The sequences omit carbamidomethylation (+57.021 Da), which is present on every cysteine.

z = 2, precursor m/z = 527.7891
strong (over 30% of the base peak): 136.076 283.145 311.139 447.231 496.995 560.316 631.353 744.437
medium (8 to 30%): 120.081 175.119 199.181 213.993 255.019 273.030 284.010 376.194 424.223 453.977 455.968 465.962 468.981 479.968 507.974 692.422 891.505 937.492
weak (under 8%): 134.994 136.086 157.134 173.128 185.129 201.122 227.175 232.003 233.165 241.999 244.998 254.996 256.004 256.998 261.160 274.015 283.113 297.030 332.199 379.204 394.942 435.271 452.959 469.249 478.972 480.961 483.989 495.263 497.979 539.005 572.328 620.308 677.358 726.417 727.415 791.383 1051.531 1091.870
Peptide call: YFLALASNR
Conf.: very high, 99%
Mods: none
Theoretical neutral mass: 1053.5607 Da
Explained intensity: 66%
Bond coverage: 7 of 8
Protein match: Sodium/myo-inositol cotransporter 2 (SLC5A11, Q8WWX8)
Ion assignments: 120.081 imm(F), 136.076 imm(Y), 157.134 internal LA-CO, 175.119 y1, 185.129 internal LA, 233.165 internal FL-CO, 261.160 internal FL, 283.145 a2, 311.139 b2, 332.199 internal FLA, 376.194 y3, 424.223 b3, 447.231 y4, 495.263 b4, 560.316 y5, 631.353 y6, 727.415 y7-NH3, 744.437 y7, 891.505 y8

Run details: Material from Homo sapiens was analysed. The proteins underwent trypsin digestion. Ions fragmented via HCD.